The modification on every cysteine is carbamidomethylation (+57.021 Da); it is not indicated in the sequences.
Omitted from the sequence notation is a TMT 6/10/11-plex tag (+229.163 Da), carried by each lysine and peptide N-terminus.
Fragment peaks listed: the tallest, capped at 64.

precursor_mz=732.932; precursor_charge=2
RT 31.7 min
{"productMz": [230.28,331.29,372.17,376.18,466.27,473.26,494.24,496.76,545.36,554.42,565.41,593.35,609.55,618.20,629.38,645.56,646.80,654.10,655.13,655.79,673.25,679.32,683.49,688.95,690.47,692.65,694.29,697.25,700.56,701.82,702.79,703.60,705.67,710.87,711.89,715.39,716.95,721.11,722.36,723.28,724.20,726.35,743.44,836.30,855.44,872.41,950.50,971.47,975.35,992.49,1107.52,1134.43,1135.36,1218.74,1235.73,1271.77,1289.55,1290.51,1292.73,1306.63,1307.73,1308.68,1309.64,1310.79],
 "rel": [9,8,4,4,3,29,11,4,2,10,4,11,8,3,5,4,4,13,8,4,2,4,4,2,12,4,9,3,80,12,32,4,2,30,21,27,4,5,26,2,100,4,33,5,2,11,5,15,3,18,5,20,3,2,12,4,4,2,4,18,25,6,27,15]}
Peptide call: TYVENRPK
Conf.: 0.99
Chemical formula: C60[13C]8H111N15[15N]2O18 | Intensity explained: 38% | Cleavages seen: 7 of 7 | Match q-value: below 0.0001 | From protein: Mitogen-activated protein kinase 8 (Mapk8, Q91Y86) | Residues: 258-265 | Neutral mass: 1463.849 Da | Residues whose order the peaks leave open: none
Peaks accounted for: 724.20 (precursor-H2O^2) | 743.44 (y4) | 473.26 (y2) | 722.36 (b4) | 992.49 (b6) | 971.47 (y6) | 872.41 (y5) | 494.24 (b2) | 593.35 (b3) | 331.29 (b1) | 836.30 (b5) | 629.38 (y3) | 726.35 (y4-NH3) | 565.41 (a3) | 376.18 (y1) | 372.17 (y4^2) | 466.27 (a2) | 723.28 (b4+i) | 855.44 (y5-NH3)

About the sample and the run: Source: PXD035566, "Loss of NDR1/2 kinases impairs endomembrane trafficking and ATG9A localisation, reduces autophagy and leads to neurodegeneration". The origin of the sample is Mus musculus. The digest was prepared with trypsin. Note that the data were acquired on Orbitrap Eclipse with CID fragmentation. Fragments were measured at unit resolution, so match them within 0.5 m/z.